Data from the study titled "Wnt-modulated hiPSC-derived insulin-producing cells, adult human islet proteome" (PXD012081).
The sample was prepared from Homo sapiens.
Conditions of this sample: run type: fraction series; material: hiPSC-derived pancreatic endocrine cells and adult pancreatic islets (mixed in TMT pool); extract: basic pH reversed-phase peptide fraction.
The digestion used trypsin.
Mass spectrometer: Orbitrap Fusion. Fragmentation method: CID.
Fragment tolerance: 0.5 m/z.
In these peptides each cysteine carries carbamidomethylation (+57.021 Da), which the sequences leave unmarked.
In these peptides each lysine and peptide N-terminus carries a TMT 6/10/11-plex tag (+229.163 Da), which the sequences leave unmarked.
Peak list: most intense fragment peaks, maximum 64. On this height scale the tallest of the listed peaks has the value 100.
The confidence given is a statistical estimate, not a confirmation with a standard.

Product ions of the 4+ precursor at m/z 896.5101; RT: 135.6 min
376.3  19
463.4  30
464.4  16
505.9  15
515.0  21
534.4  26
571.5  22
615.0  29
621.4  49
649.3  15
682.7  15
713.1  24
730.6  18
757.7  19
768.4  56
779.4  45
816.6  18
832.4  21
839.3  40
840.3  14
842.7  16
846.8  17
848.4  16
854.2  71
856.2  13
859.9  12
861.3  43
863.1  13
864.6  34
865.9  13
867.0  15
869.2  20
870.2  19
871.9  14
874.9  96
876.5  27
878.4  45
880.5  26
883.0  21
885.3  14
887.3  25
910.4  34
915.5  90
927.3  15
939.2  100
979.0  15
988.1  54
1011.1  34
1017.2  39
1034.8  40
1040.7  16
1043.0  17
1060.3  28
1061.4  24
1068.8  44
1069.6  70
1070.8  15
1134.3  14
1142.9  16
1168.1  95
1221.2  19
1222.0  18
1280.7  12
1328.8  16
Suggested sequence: KGAIVTISSGSCCKPTPQLAAFSASK (confident, 99%)
Calculated mass: 3582.0085 Da | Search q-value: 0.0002 | Protein's organism: Homo sapiens | Observed mass: 3582.011 Da | Residues whose order the peaks leave open: K1-T6, S9-S11, C12-K14, P15-T16, P17-Q18
Fragment assignments: 376.3 y1 | 463.4 y2 | 534.4 y3 | 621.4 y4 | 768.4 y5 | 839.3 y6 | 910.4 y7 | 515.0 b6^2 | 571.5 b7^2 | 615.0 b8^2 | 730.6 b11^2 | 1069.6 b14^2 | 1168.1 b16^2 | 779.4 b16^3 | 1280.7 b18^2 | 854.2 b18^3 | 915.5 b20^3 | 939.2 b21^3 | 1060.3 b14-18^2 | 840.3 y6 isotope